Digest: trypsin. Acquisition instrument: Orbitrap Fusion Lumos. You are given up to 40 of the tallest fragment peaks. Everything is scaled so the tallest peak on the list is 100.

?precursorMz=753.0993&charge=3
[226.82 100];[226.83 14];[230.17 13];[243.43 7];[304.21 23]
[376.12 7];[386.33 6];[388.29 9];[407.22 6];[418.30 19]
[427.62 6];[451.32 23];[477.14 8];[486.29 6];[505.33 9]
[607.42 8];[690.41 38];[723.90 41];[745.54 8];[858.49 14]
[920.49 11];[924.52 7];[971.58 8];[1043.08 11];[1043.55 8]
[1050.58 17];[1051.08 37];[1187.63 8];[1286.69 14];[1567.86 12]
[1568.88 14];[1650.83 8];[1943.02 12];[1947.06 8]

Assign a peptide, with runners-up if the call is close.
1. [TMTpro]-ISGQPAIVTSYNDK[TMTpro]R: 0.99

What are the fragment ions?
690.41: b4, 304.21: y2(2+), 418.30: b1, 858.49: b6, 1286.69: y8, 1567.86: y11, 920.49: y14(2+), 505.33: b2, 1187.63: y7, 607.42: y2, 971.58: b7

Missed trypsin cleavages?
1 missed, following K14.

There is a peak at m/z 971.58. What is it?
The peak at m/z 971.58 is assigned to b7, which represents the first 7 residues (ISGQPAI), charge 1+.

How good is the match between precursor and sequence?
Computed m/z 753.0981, giving +1.7 ppm error.

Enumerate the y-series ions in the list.
y2, y7, y8, y11 and y14.